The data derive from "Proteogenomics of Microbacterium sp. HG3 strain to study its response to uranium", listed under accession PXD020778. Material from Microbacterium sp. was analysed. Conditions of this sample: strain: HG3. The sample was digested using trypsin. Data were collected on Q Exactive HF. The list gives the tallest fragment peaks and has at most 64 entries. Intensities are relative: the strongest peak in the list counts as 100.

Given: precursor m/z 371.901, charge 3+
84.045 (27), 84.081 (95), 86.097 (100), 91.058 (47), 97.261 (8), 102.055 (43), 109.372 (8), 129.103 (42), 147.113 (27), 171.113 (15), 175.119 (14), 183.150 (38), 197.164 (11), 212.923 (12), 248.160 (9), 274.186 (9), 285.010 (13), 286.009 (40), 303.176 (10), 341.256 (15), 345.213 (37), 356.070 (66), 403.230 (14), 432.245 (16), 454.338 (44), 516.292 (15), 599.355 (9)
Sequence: KLVIVESPTK
Posterior probability: 99%
PTMs: none
Molecular formula: C51H92N12O15
Share of listed intensity explained: 58%
Observed mass: 1112.681 Da
Order not shown by the fragments: K1-V3, V5-E6
Assignments: [(84.045, "imm E-H2O"), (84.081, "imm K-NH3"), (86.097, "imm L/I"), (102.055, "imm E"), (129.103, "y1-H2O"), (147.113, "y1"), (248.160, "y2"), (341.256, "b3"), (345.213, "y3"), (432.245, "y4"), (454.338, "b4")]